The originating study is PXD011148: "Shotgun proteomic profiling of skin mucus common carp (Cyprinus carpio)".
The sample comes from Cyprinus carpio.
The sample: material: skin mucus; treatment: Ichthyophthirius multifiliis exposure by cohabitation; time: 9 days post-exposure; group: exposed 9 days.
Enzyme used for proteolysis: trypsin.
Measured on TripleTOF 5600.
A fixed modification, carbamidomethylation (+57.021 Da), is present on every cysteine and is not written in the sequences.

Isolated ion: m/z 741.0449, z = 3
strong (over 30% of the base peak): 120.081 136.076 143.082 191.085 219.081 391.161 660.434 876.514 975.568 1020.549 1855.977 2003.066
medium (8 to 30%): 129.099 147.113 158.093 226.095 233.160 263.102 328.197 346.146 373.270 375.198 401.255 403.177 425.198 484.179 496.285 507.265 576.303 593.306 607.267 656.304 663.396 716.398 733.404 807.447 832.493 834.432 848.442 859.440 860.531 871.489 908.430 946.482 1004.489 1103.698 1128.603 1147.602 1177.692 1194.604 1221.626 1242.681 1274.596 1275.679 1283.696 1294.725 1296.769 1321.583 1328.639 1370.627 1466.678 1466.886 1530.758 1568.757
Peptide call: SMFDQFFNTKVTDSSIIIK (confidence 0.90)
PTMs: none | Formula: C101H157N23O31S | Precursor error: -0.4 ppm | Neutral mass: 2220.113 Da | Residues whose order the peaks leave open: S1-M2, D4-F6, F7-K10, T12-D13, S14-I18
Ions assigned: [(147.113, "y1+"), (660.434, "y6+"), (876.514, "y8+"), (975.568, "y9+"), (733.404, "y13++"), (1855.977, "y16+"), (2003.066, "y17+"), (219.081, "b2+"), (191.085, "a2+"), (391.161, "int(FDQ)"), (120.081, "imm F")]